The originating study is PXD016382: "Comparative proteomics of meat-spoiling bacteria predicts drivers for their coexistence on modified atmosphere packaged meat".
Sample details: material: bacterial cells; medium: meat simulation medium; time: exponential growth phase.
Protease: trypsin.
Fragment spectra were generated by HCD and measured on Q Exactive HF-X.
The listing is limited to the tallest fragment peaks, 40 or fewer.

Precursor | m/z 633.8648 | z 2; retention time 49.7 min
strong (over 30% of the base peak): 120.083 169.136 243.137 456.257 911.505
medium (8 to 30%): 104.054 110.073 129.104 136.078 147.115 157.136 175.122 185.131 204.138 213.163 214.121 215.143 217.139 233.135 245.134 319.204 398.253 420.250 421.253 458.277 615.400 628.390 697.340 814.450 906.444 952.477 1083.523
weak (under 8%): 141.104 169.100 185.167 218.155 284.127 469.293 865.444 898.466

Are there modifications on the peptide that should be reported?
No reportable modification.

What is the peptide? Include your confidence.
1. ELLPGEGLPSVR, probability 0.99

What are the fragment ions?
y9 at 911.505, y9++ at 456.257, b2 at 243.137, a2 at 215.143, y4 at 458.277, y1 at 175.122, y6 at 628.390, y8 at 814.450, internal PGE at 284.127

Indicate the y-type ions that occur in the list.
y1, y4, y6, y8 and y9.

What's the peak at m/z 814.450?
At m/z 814.450 the ion is y8, which denotes the last 8 residues (GEGLPSVR), charge 1+.

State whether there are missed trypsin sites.
None present.

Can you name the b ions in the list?
b2.